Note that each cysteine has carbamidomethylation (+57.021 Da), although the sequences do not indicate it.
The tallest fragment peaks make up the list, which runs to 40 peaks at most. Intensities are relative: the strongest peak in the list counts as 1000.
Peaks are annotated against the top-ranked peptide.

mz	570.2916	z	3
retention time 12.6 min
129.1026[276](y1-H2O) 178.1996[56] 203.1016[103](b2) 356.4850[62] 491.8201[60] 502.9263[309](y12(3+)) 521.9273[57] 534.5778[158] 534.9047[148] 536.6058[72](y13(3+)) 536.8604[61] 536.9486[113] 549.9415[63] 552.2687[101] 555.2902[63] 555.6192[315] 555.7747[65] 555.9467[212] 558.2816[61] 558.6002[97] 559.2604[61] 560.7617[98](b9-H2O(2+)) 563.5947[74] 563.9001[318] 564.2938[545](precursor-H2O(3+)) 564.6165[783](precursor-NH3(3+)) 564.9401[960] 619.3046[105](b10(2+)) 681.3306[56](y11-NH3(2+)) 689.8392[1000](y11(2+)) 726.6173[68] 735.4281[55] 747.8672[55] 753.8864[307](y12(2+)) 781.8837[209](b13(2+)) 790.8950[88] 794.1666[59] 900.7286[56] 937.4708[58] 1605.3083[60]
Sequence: TTKPCPRCHVPVEK
Match probability: 90%
Modifications: only the fixed ones | Chemical formula: C72H121N23O21S2 | Matched intensity: 52% | Bond coverage: 5 of 13 | Measured neutral mass: 1707.853 Da | Order taken from the database: P4-V10, P11-E13

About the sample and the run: Acquired with HCD fragmentation. Origin: chemical peptide synthesis.